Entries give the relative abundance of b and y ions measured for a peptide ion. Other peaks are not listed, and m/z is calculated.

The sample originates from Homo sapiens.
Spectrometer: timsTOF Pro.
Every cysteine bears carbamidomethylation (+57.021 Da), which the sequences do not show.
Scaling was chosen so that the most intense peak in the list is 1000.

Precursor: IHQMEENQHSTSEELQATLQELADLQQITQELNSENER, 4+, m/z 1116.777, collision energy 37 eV
418.204 699 = y3
547.247 578 = y4
559.757 663 = y9 2+
610.281 494 = y10 2+
634.279 1000 = y5
639.292 518 = b5
666.823 530 = y11 2+
730.852 500 = y12 2+
748.322 886 = y6
776.328 277 = b13 2+
794.882 572 = y13 2+
840.850 578 = b14 2+
861.406 458 = y7
908.937 410 = y15 2+
961.421 536 = b16 2+
990.449 283 = y8
1000.998 560 = y17 2+
1047.463 632 = b18 2+
1104.005 572 = b19 2+
1118.507 608 = y9
1147.495 367 = b9
1168.035 187 = b20 2+
1219.555 277 = y10
1232.556 337 = b21 2+
1332.639 307 = y11
1382.130 548 = b24 2+
1438.672 675 = b25 2+
1460.698 247 = y12

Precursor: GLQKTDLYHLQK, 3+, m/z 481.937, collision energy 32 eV
275.171 776 = y2
388.255 553 = y3
458.748 521 = y7 2+
525.314 1000 = y4
528.314 724 = b5
528.777 255 = b9 2+
688.378 202 = y5
756.425 638 = b7
916.489 1000 = y7
1017.536 724 = y8

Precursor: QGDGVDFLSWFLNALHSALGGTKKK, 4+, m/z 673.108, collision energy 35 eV
366.242 424 = y7 2+
457.204 715 = b5
572.231 562 = b6
618.393 62 = y6
662.888 778 = y13 2+
719.299 368 = b7
719.430 868 = y14 2+
731.477 208 = y7
792.965 1000 = y15 2+
832.384 542 = b8
889.547 229 = y9
1026.605 236 = y10

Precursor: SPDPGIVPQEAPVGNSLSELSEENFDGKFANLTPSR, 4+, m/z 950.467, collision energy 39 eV
359.204 849 = y3
567.277 815 = b6
666.346 428 = b7
891.457 571 = b9
962.974 739 = y17 2+
1020.500 697 = b10
1071.011 521 = y19 2+
1091.537 487 = b11
1205.627 487 = y11
1256.601 546 = y23 2+
1354.662 1000 = y25 2+

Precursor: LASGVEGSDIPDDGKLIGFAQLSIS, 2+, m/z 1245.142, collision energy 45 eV
547.309 561 = y5
557.293 1000 = b6
618.346 890 = y6
816.373 854 = b9
822.436 768 = y8
929.457 427 = b10
935.520 744 = y9
1256.564 561 = b13
1441.681 110 = b15
1560.827 488 = y15

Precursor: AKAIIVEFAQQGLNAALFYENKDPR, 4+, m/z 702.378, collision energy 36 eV
272.172 991 = y2
384.261 708 = b4
497.345 538 = b5
515.294 1000 = y4
596.413 217 = b6
725.456 594 = b7
758.379 736 = y6
804.412 377 = y14 2+
868.442 604 = y15 2+
872.524 330 = b8
921.442 283 = y7
943.561 727 = b9
1068.511 387 = y8
1252.632 453 = y10
1437.712 566 = y12

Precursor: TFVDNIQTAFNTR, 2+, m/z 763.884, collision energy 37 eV
249.123 1000 = b2
348.192 369 = b3
390.210 500 = y3
463.219 560 = b4
537.278 423 = y4
577.262 292 = b5
608.315 500 = y5
690.346 232 = b6
709.363 185 = y6
818.404 268 = b7
837.421 750 = y7
919.452 589 = b8
950.505 476 = y8
1064.548 542 = y9
1179.575 476 = y10
1278.644 310 = y11

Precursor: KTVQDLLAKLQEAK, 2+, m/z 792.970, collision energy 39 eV
218.150 677 = y2
230.150 828 = b2
347.193 434 = y3
685.388 1000 = b6
787.467 596 = y7
798.472 495 = b7
1013.635 333 = y9
1128.662 252 = y10
1456.837 91 = y13

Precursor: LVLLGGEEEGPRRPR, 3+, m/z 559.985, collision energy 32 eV
272.172 521 = y2
369.728 484 = y6 2+
428.273 504 = y3
553.371 37 = b6
563.292 344 = y9 2+
591.802 455 = y10 2+
620.313 504 = y11 2+
676.855 438 = y12 2+
703.891 475 = b13 2+
733.397 1000 = y13 2+
782.931 385 = y14 2+

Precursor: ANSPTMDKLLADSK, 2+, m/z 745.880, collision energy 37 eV
234.145 1000 = y2
349.172 660 = y3
471.220 347 = b5
646.377 375 = y6
717.287 625 = b7
774.472 542 = y7
889.499 271 = y8
958.466 340 = b9
1071.550 271 = b10
1121.587 319 = y10
1142.587 69 = b11
1218.640 639 = y11